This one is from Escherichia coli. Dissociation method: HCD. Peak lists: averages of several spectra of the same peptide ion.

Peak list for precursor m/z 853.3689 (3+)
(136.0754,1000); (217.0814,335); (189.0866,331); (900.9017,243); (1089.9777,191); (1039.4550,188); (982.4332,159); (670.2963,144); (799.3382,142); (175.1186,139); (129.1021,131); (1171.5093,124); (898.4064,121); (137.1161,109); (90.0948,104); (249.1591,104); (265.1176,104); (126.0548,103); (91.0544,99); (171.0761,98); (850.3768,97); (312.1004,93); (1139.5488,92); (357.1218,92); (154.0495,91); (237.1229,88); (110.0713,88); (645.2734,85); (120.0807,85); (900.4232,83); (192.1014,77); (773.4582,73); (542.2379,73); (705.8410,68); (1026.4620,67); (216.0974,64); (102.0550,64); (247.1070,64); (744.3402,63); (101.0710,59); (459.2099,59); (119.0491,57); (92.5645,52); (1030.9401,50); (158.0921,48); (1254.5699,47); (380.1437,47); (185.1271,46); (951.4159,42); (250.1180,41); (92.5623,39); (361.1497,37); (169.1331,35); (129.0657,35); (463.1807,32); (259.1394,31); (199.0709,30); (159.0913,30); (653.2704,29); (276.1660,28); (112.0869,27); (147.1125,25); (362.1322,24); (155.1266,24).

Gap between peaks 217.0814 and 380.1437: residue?
Observed 163.0623, residue mass 163.0633, matched to tyrosine (Y).

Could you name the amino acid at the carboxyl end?
Arginine, written R.

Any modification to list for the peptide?
Yep: carbamidomethylation on C8.

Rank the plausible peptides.
1) SEYTNYTC(+57.02)ERDLQVEQYCTR	99%

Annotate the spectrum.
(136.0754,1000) [imm(Y)]; (217.0814,335) [b2]; (189.0866,331) [a2]; (900.9017,243) [y14++]; (1089.9777,191) [y17++]; (1039.4550,188) [y16++]; (982.4332,159) [y15++]; (670.2963,144) [y5]; (799.3382,142) [y6]; (175.1186,139) [y1]; (129.1021,131) [unassigned]; (1171.5093,124) [y18++]; (898.4064,121) [y7]; (137.1161,109) [unassigned]; (90.0948,104) [unassigned]; (249.1591,104) [unassigned]; (265.1176,104) [internal YT]; (126.0548,103) [unassigned]; (91.0544,99) [unassigned]; (171.0761,98) [unassigned]; (850.3768,97) [y13++]; (312.1004,93) [unassigned]; (1139.5488,92) [y9]; (357.1218,92) [unassigned]; (154.0495,91) [unassigned]; (237.1229,88) [internal YT-CO]; (110.0713,88) [unassigned]; (645.2734,85) [unassigned]; (120.0807,85) [unassigned]; (900.4232,83) [unassigned]; (192.1014,77) [unassigned]; (773.4582,73) [unassigned]; (542.2379,73) [y4]; (705.8410,68) [y11++]; (1026.4620,67) [y8]; (216.0974,64) [internal TN]; (102.0550,64) [imm(E)]; (247.1070,64) [internal YT-H2O]; (744.3402,63) [unassigned]; (101.0710,59) [imm(Q)]; (459.2099,59) [unassigned]; (119.0491,57) [unassigned]; (92.5645,52) [unassigned]; (1030.9401,50) [y16-NH3++]; (158.0921,48) [y1-NH3]; (1254.5699,47) [y10]; (380.1437,47) [b3]; (185.1271,46) [unassigned]; (951.4159,42) [unassigned]; (250.1180,41) [unassigned]; (92.5623,39) [unassigned]; (361.1497,37) [unassigned]; (169.1331,35) [unassigned]; (129.0657,35) [unassigned]; (463.1807,32) [b4-H2O]; (259.1394,31) [y2-NH3]; (199.0709,30) [b2-H2O]; (159.0913,30) [unassigned]; (653.2704,29) [y5-NH3]; (276.1660,28) [y2]; (112.0869,27) [imm(R-NH3)]; (147.1125,25) [unassigned]; (362.1322,24) [b3-H2O]; (155.1266,24) [unassigned].

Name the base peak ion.
mz=136.0754; ion=imm(Y); description=the immonium ion of tyrosine